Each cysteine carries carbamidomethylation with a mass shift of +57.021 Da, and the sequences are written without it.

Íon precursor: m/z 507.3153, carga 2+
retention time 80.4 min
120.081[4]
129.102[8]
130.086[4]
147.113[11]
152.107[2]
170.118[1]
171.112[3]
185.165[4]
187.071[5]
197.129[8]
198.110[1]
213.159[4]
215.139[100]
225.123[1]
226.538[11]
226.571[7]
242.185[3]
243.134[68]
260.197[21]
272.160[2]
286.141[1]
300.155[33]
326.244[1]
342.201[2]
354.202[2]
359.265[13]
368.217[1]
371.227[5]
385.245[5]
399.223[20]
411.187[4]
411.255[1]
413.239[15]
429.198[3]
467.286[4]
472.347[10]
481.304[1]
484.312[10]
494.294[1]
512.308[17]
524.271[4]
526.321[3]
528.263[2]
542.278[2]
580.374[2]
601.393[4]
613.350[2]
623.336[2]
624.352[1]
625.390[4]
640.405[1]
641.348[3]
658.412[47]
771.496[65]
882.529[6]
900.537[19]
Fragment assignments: a2 at 215.139; b2 at 243.134; y7 at 771.496; y6 at 658.412; internal EIG at 300.155; y2 at 260.197; internal GELV at 399.223; y8 at 900.537; b4 at 413.239; y3 at 359.265; y1 at 147.113; y4 at 472.347; y1-H2O at 129.102; y8-H2O at 882.529; internal GE at 187.071; a4 at 385.245; internal LV at 213.159; y1-NH3 at 130.086; internal LV-CO at 185.165; b5-H2O at 524.271; y5 at 601.393; internal EIGE at 429.198; y2-H2O at 242.185; internal IG at 171.112; internal ELV at 342.201; b5 at 542.278; b2-H2O at 225.123; internal LVL at 326.244; y6-H2O at 640.405
Likeliest peptide: LEIGELVLK [0.99]
Mass error: -0.8 ppm | Backbone bonds with an ion: 8 of 8 | Source protein: Amidohydrolase (CBS1_09760, A0ABX5QU55) | Order not fixed by the main ion series: none

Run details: Organism(s): Fervidobacterium changbaicum. Experimental condition: strain: CBS-1; genome: CP026721. Cleaved with trypsin. The instrument was Orbitrap Exploris 480.